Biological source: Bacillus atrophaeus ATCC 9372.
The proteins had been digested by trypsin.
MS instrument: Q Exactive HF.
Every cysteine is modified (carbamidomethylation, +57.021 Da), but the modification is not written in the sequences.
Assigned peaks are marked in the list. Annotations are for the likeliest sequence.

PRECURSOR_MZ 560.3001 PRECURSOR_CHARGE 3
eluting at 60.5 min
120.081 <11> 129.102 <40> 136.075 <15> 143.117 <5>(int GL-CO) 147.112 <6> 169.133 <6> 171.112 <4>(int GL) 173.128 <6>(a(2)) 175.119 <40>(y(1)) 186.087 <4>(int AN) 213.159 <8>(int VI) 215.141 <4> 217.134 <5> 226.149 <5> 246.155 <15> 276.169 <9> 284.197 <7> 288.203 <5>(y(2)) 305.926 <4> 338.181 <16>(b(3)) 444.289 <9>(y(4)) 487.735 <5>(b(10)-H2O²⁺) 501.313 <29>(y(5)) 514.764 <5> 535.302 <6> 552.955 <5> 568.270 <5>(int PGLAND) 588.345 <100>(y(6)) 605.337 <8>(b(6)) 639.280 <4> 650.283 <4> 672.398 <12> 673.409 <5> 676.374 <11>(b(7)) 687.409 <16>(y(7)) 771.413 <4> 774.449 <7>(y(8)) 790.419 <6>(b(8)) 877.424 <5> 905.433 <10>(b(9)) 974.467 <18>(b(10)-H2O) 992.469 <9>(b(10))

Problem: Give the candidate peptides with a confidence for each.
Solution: SLHPGLANDSVSGGVIR [confident, 99%]

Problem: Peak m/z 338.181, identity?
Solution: m/z 338.181: b(3), the first 3 residues (SLH), charge 1+.

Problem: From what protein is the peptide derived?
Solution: Oligopeptide ABC transporter (Binding lipoprotein) (BATR1942_03350, A0ABM5LUU7), residues 52 to 68.

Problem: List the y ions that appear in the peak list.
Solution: y1, y2, y4, y5, y6, y7 and y8.